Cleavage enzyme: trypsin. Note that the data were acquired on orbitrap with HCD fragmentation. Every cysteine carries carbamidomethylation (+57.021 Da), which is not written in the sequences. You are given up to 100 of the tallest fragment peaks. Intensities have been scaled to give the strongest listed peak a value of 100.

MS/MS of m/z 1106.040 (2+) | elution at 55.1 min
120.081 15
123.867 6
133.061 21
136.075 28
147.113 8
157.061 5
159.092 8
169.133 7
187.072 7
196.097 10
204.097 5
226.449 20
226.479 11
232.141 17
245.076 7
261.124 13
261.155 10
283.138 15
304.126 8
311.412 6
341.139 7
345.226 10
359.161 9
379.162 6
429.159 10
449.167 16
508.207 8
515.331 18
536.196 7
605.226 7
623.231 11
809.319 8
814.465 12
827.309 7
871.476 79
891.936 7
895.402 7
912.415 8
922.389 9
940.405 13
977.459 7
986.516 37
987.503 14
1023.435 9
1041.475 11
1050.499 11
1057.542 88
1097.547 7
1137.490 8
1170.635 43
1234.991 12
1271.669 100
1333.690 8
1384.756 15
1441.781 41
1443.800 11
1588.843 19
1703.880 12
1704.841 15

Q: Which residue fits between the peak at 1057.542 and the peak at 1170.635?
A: The interval measures 113.093 and matches leucine or isoleucine (L/I), residue mass 113.084.

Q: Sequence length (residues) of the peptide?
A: Residue count: 22.

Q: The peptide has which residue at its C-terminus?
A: The residue is arginine (R).

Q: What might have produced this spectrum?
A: SSFGEDFGITIADGPMAGLLGR
Confidence: 99%
Also possible: none

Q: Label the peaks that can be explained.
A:
120.081 F immonium
157.061 b2-H2O
187.072 internal GE
232.141 y2
245.076 internal ED
304.126 b3-H2O
345.226 y3
379.162 b4
449.167 internal FGED
508.207 b5
515.331 y5
605.226 b6-H2O
623.231 b6
809.319 b8-H2O
814.465 y8
827.309 b8
871.476 y9
912.415 a9
922.389 b9-H2O
940.405 b9
986.516 y10
1023.435 b10-H2O
1057.542 y11
1097.547 parent-NH3 2+
1170.635 y12
1271.669 y13
1384.756 y14
1441.781 y15
1588.843 y16
1703.880 y17

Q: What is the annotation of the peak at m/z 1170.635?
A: m/z 1170.635 corresponds to y12, i.e. the last 12 residues (IADGPMAGLLGR), charge 1+.

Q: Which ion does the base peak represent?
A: Identity of m/z 1271.669: y13 - the last 13 residues (TIADGPMAGLLGR), charge 1+.

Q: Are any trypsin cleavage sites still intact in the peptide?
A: No.